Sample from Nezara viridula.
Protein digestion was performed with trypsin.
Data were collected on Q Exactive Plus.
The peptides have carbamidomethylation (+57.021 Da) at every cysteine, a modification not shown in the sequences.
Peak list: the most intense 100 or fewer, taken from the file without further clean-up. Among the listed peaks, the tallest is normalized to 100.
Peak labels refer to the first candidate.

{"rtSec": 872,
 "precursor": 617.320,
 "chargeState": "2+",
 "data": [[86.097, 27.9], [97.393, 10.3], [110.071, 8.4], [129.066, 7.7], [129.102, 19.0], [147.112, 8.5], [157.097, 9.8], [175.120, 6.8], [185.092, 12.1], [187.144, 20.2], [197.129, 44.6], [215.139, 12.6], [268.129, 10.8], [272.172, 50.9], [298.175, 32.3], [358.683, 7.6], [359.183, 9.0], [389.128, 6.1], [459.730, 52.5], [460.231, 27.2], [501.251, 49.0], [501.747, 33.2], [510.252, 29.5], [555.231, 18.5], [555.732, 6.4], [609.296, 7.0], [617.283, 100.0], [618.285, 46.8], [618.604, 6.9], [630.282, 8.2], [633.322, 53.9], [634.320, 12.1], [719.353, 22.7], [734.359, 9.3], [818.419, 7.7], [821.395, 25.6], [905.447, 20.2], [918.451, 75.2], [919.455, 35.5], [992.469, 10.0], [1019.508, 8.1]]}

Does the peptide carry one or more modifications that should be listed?
None.

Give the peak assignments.
y1 +K (147.11), y6 (633.32), y7 +T (734.36), y8 +S (821.40), y9 +P (918.45), y9^2 (459.73), y10 +T (1019.51), y10^2 (510.25), b2 +LT (215.14), y1-H2O (129.10), y7-H2O^2 (358.68), y10-H2O^2 (501.25), b2-H2O (197.13), b3-H2O (298.18), a2 (187.14), int. PS-CO (157.10), int. PS (185.09), imm L/I (86.10), y9^2 isotope (460.23), y6 isotope (634.32), y9 isotope (919.46)

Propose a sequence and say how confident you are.
LTTPSTPSNTSK (0.99)